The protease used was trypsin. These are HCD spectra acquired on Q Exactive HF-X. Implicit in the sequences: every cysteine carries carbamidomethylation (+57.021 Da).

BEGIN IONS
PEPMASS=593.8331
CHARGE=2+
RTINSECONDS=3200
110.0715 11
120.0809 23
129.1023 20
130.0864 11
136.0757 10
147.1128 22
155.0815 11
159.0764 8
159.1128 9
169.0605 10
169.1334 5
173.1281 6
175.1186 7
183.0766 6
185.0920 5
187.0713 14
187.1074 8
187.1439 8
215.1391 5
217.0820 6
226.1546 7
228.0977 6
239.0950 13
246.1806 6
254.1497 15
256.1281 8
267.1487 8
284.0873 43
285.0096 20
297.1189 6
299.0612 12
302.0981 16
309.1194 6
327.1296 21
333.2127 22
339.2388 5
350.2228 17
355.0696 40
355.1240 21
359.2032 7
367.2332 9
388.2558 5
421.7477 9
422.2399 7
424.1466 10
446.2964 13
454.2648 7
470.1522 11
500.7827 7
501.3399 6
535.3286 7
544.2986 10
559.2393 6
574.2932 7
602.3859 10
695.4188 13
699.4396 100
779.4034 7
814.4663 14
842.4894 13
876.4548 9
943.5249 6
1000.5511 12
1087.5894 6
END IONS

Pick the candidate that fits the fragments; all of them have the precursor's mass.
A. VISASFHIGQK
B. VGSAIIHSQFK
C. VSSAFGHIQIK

C.

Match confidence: 0.99
Explained peaks:
147.1128: y1
388.2558: y3
501.3399: y4
695.4188: y6
842.4894: y7
421.7477: y7^2
1000.5511: y9
500.7827: y9^2
1087.5894: y10
544.2986: y10^2
187.1074: b2
129.1023: y1-H2O
130.0864: y1-NH3
256.1281: b3-H2O
159.1128: a2
110.0715: imm(H)
120.0809: imm(F)